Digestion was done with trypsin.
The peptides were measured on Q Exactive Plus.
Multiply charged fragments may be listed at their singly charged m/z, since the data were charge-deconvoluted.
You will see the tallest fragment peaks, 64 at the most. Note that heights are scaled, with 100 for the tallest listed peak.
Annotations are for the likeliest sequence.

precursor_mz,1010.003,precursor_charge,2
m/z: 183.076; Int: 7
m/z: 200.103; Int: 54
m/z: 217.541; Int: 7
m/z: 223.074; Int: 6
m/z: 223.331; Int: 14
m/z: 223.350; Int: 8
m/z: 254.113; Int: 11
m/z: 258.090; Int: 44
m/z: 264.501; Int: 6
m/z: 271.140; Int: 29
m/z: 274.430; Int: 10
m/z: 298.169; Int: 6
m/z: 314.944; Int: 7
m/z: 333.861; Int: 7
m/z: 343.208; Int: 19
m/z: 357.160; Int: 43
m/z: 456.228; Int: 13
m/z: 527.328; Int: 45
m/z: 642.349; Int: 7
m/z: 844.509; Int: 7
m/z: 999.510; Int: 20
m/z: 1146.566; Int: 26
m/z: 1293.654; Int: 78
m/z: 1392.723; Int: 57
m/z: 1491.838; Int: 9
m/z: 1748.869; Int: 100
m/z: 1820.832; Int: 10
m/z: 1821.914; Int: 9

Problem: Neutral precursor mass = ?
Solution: From (m/z − 1.00728) × 2 we get 2017.991 Da.

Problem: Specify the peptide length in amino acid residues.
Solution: 18 residues.

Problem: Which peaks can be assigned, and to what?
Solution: [(343.208, "y3 +APR"), (527.328, "y5 +AI"), (642.349, "y6 +D"), (999.510, "y9 +DEL"), (1146.566, "y10 +F"), (1293.654, "y11 +F"), (1392.723, "y12 +V"), (1748.869, "y15 +PC[+57.0215]V"), (200.103, "b2 +QA"), (271.140, "b3 +A"), (183.076, "b2-NH3"), (254.113, "b3-NH3"), (258.090, "internal PC[+57.0215]"), (357.160, "internal PC[+57.0215]V"), (456.228, "internal PC[+57.0215]VV")]

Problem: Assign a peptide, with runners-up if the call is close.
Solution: QAAPC[+57.0215]VVFFDELDAIAPR [very high]